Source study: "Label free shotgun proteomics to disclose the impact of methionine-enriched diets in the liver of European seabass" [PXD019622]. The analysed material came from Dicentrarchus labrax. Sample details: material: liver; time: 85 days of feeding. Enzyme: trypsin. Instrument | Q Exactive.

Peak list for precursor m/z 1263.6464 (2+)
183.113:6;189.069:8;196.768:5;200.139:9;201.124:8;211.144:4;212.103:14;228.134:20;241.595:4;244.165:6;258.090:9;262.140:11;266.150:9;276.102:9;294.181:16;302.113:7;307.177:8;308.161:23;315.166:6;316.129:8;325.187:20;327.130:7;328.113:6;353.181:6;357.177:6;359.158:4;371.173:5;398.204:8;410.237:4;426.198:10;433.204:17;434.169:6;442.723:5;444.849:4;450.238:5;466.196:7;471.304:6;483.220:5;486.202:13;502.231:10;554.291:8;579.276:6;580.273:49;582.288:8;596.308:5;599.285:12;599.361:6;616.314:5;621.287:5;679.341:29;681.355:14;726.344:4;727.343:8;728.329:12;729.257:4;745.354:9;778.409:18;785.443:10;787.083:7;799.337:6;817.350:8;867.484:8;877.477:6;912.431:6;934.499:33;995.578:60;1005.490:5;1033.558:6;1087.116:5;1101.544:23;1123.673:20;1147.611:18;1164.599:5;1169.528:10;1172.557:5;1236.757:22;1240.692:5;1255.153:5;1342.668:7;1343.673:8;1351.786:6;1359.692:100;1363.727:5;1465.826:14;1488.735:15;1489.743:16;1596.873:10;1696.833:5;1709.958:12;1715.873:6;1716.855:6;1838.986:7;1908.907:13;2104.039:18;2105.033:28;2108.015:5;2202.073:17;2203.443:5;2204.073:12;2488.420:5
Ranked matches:
- TVWDWELMNDIKPIWQRPAK	0.99
PTMs: none; Formula: C118H176N30O30S; Calculated monoisotopic mass: 2525.2889 Da; Mass error: -4.2 ppm; Matched intensity: 20%; Backbone bonds with an ion: 13 of 19; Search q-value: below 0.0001; Order not shown by the fragments: T1-V2, W3-D4, P13-I14, R17-K20
Annotated peaks: b2-H2O+ (183.113) | y2-H2O+ (200.139) | b2+ (201.124) | y4+ (471.304) | b4+ (502.231) | y5+ (599.361) | y6+ (785.443) | b6-H2O+ (799.337) | b6+ (817.350) | b7-H2O+ (912.431) | y8+ (995.578) | y9+ (1123.673) | y10+ (1236.757) | y11+ (1351.786) | y12+ (1465.826) | y13+ (1596.873) | y14+ (1709.958) | y15+ (1838.986)